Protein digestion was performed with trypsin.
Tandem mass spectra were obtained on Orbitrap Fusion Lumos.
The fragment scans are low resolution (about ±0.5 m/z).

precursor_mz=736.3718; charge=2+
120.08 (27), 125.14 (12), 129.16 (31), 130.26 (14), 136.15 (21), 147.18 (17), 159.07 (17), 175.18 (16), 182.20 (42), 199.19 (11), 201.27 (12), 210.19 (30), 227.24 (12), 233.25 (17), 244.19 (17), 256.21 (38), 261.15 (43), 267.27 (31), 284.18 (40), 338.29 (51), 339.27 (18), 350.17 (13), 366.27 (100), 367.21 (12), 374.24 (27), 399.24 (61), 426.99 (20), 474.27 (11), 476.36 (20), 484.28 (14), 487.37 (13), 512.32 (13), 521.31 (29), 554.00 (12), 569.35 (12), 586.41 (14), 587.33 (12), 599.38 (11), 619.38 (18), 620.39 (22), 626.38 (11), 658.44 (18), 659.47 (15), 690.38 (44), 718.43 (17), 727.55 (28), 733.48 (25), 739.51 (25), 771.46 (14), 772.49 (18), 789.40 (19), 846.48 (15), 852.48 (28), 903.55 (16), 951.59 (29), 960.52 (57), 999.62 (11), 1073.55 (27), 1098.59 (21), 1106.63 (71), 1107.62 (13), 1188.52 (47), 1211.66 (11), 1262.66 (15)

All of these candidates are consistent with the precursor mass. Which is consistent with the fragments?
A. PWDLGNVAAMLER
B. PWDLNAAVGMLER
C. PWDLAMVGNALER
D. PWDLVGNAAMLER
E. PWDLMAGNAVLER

A = PWDLGNVAAMLER.

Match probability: 0.99
Annotated peaks: 159.07 is W immonium, 175.18 is y1, 256.21 is a2, 284.18 is b2, 399.24 is b3, 484.28 is a4, 512.32 is b4, 569.35 is b5, 619.38 is y5, 690.38 is y6, 727.55 is p-H2O²⁺, 771.46 is y7-H2O, 789.40 is y7, 903.55 is y8, 960.52 is y9, 1073.55 is y10, 1188.52 is y11